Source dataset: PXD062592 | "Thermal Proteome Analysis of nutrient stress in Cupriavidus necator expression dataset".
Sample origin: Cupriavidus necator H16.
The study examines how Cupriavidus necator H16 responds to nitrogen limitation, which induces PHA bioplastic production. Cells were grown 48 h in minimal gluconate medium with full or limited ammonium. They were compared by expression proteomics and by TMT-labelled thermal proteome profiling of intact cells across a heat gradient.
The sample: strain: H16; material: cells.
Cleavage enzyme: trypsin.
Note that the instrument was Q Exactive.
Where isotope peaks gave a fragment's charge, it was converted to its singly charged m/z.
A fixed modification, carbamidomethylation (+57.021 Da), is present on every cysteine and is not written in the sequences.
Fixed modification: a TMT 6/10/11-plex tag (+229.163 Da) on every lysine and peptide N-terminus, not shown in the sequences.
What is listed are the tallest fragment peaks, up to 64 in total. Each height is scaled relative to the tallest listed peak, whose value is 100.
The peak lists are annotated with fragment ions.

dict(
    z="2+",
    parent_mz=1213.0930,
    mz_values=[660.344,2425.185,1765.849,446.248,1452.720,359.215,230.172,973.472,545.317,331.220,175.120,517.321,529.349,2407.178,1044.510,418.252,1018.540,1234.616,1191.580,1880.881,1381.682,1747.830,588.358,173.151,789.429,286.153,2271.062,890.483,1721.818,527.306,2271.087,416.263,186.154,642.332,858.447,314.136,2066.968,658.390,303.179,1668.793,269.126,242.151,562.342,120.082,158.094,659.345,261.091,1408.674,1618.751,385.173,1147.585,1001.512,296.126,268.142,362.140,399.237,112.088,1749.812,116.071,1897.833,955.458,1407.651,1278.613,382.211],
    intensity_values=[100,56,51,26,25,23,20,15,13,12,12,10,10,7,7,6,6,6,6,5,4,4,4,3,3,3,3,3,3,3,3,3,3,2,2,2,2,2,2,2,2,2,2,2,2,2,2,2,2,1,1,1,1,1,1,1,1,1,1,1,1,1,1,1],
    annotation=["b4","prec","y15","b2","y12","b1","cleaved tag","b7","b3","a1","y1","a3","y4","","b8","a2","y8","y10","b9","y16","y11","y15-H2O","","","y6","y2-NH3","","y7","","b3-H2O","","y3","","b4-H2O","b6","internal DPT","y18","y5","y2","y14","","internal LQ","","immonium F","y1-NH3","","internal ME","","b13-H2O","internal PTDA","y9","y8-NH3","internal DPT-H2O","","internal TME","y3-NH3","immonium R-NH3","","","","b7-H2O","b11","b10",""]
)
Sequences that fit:
  ESVDPTDAFSEQTMELLQR (confidence 99%)
Molecular formula: C100[13C]4H166N25[15N]O38S
Bond coverage: 18 of 18
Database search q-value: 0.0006
Source protein: ATP-dependent Clp protease ATP-binding subunit (clpC2, Q0K1F3)
Position in protein: 83-101
Protein's organism: Cupriavidus necator
Neutral mass: 2424.171 Da